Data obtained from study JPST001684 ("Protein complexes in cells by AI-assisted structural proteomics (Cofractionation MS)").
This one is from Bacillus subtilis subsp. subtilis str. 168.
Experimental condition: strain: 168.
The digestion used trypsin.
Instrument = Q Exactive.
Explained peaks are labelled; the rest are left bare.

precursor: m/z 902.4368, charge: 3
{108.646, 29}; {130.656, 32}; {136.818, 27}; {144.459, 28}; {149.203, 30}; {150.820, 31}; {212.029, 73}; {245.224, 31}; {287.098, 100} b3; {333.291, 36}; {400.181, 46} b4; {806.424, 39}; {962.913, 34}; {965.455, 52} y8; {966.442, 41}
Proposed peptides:
  DGNIVQIGTPEEILM[Oxidation]NPSNEYVEK (60%)
Neutral mass: 2704.289 Da